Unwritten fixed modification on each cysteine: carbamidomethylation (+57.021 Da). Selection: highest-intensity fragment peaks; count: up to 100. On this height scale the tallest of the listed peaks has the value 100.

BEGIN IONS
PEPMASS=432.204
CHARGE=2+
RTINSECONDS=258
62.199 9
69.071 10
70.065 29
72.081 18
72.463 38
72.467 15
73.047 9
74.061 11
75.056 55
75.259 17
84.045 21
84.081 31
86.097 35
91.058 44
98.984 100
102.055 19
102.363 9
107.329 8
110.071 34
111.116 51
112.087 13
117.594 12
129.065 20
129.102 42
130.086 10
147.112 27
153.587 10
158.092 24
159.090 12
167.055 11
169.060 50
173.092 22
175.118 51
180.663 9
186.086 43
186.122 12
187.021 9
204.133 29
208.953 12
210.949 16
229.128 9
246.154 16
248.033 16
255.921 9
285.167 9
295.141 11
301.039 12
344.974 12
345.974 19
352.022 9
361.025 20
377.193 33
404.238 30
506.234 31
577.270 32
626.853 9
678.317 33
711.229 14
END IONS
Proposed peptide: GQTAEMAR
Confidence: 99%
Modifications: none; Molecular formula: C33H58N12O13S; Intensity explained: 28%; Cleavages seen: 6 of 7; Protein's organism: Nitrospira moscoviensis
Ions assigned: 175.12: y1 | 246.15: y2 | 377.19: y3 | 506.23: y4 | 577.27: y5 | 678.32: y6 | 186.09: b2 | 229.13: y2-NH3 | 169.06: b2-NH3 | 158.09: a2 | 84.05: imm(E-H2O) | 102.06: imm(E) | 112.09: imm(R-NH3)

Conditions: Species sampled: Nitrospira moscoviensis. Recorded for this sample: run type: fraction series; strain: M-1; genome: NZ_CP011801.1; material: cells; medium: NOB mineral salts medium with nitrite; setting: membrane bioreactor, steady state; extract: soluble protein fraction, high pH reversed-phase fractionated; fraction: high pH fraction 8. Digestion enzyme: trypsin. Acquired on Q Exactive.